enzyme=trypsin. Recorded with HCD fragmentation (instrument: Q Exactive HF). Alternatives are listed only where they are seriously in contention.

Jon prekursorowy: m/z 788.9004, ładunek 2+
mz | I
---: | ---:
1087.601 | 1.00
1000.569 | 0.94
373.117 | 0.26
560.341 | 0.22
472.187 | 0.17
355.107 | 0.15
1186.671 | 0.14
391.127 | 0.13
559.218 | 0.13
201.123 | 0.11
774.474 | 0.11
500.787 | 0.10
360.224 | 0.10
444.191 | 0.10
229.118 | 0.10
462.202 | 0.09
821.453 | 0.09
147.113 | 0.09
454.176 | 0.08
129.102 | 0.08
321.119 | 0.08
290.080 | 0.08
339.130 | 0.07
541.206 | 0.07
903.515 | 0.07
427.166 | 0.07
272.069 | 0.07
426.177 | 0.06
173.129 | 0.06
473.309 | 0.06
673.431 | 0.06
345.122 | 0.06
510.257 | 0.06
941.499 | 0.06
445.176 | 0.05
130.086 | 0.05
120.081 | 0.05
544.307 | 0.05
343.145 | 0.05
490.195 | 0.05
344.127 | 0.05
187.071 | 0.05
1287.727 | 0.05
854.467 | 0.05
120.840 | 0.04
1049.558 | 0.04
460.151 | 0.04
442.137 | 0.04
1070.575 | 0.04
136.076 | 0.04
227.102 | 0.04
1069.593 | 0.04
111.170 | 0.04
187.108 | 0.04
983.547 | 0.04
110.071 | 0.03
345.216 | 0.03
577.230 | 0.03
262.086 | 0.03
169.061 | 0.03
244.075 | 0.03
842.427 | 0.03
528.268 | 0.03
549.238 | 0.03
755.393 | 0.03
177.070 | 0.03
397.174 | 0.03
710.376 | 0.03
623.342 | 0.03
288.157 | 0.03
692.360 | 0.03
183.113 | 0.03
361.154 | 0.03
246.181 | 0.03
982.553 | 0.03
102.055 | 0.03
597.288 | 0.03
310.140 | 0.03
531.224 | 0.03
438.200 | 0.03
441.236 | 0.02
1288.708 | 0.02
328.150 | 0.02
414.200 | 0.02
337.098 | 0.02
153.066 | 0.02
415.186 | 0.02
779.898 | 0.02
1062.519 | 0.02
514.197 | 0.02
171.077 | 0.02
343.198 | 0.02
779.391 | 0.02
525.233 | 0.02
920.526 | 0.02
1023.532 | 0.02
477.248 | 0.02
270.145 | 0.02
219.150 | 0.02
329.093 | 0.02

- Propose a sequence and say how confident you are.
  - EGCTVSPETISLNVK (secure)

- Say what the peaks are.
  102.055 a1
129.102 y1-H2O
130.086 y1-NH3
147.113 y1
169.061 b2-H2O
173.129 TV-CO internal
183.113 TV-H2O internal
187.071 b2
187.108 VS internal
201.123 TV internal
227.102 PE internal
246.181 y2
262.086 a3
270.145 TVS-H2O internal
272.069 b3-H2O
288.157 TVS internal
290.080 b3
310.140 PET-H2O internal
328.150 PET internal
343.198 y3-NH3
360.224 y3
361.154 GCTV internal
373.117 b4-H2O
391.127 b4
415.186 SPET internal
441.236 PETI internal
462.202 a5
472.187 b5-H2O
473.309 y4
490.195 b5
500.787 y9^2
528.268 PETIS internal
544.307 y10^2
549.238 a6
559.218 b6-H2O
560.341 y5
577.230 b6
673.431 y6
774.474 y7
779.898 prec-H2O^2
903.515 y8
982.553 y9-H2O
983.547 y9-NH3
1000.569 y9
1069.593 y10-H2O
1070.575 y10-NH3
1087.601 y10
1186.671 y11
1287.727 y12